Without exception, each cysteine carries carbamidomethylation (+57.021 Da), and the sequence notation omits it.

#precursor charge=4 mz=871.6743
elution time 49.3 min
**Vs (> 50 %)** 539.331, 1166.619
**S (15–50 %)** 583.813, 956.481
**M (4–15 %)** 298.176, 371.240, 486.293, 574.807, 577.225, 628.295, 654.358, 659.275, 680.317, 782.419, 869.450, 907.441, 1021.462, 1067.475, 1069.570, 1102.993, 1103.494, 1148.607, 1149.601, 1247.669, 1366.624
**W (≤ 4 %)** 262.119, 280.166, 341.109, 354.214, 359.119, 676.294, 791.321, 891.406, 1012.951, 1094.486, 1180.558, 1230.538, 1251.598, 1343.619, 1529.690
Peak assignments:
y11: 1166.619
y5: 539.331
y9: 956.481
y11(2+): 583.813
y8: 869.450
int PLSSQD: 628.295
y6: 654.358
b18(2+) M+1: 1103.494
y3: 371.240
y10: 1069.570
y7: 782.419
int PLS: 298.176
b17(2+): 1021.462
b18(2+): 1102.993
b5: 577.225
y11-NH3: 1149.601
y11-H2O: 1148.607
b6-NH3: 659.275
y11-H2O(2+): 574.807
b17-NH3(2+): 1012.951
int FN: 262.119
y3-NH3: 354.214
b6: 676.294
b18-NH3(2+): 1094.486
int END: 359.119
int END-H2O: 341.109
b7: 791.321
int PLS-H2O: 280.166
Candidates, best first:
  AFENDVDALCNLRDFFNYLPLSSQDPAPVR: 0.90
PTMs: only the fixed ones
Formula: C155H231N41O49S
Mass error: +3.3 ppm
Source protein: Propionyl-CoA carboxylase beta chain, mitochondrial (PCCB, P05166)

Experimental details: Biological source: Homo sapiens. Recorded for this sample: strain: HepG2; material: cells; genotype: overexpression of Flag/SBP-tagged PHF2; extract: streptavidin affinity pull-down; treatment: bait: Flag/SBP-PHF2. Protease: trypsin. The peptide ions were fragmented by HCD; the mass spectrometer was Q Exactive.